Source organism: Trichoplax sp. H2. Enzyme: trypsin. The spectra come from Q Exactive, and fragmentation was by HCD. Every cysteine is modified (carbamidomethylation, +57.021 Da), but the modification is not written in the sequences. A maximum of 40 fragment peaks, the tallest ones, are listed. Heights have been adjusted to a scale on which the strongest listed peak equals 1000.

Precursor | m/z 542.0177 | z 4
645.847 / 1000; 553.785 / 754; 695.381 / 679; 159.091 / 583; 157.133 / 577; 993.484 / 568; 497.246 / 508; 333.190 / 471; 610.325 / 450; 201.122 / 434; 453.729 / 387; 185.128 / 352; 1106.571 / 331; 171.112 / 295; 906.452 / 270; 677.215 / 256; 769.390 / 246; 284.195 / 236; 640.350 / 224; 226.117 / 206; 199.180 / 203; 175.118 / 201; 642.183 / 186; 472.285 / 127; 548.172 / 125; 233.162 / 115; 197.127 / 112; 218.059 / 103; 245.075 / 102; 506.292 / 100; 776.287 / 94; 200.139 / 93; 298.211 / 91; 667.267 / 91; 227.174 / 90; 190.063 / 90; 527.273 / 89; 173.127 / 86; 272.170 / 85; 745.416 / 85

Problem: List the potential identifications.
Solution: GCTNDEVVAILSHELGHWK (prob. 0.99)

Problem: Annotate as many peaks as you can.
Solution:
ion	m/z
int(AI-CO)	157.133
immonium W	159.091
int(VA)	171.112
int(LS-CO)	173.127
int(AI)	185.128
a2	190.063
int(IL-CO)	199.180
int(LS)	201.122
b2	218.059
int(IL)	227.174
int(DE)	245.075
int(VAI)	284.195
int(AIL)	298.211
y2	333.190
y7 2+	453.729
y8 2+	497.246
y4	527.273
b5	548.172
y9 2+	553.785
y10 2+	610.325
y5	640.350
y11 2+	645.847
b6	677.215
y12 2+	695.381
y6	769.390
b7	776.287
y7	906.452
y8	993.484
y9	1106.571

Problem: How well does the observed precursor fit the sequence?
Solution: Referenced to the computed m/z of 542.0166, the error is +2.1 ppm.

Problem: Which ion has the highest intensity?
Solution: Ion: y11 2+. m/z: 645.847. Corresponds to the last 11 residues (AILSHELGHWK), charge 2+.